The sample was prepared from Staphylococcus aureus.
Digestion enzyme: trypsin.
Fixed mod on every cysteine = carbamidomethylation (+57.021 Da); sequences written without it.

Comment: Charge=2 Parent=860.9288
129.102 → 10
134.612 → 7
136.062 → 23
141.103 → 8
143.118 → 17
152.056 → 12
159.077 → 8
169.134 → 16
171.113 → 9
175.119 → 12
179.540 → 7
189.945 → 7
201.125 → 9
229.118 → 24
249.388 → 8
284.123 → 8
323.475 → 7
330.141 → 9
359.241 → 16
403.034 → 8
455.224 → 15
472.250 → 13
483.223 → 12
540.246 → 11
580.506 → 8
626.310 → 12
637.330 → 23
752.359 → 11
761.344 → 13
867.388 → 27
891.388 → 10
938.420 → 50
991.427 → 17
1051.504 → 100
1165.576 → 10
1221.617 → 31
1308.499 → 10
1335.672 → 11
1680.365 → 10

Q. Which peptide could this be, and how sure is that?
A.
  GITGGNGILADDYDIAR | 0.99

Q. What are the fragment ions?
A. {"143.118": "a2", "159.077": "int. TG", "171.113": "b2", "175.119": "y1", "201.125": "int. DI-CO", "229.118": "int. DI", "330.141": "int. TGGN", "359.241": "y3", "483.223": "b6-NH3", "540.246": "b7-NH3", "637.330": "y5", "752.359": "y6", "867.388": "y7", "938.420": "y8", "1051.504": "y9", "1221.617": "y11", "1335.672": "y12"}

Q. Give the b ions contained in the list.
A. b2.

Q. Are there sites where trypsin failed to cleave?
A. None were missed.

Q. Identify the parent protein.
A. Glutaryl-CoA dehydrogenase (EIH03_05725, A0AB37XU80), residues 354 to 370; the same sequence is also encoded elsewhere (other genes: 12).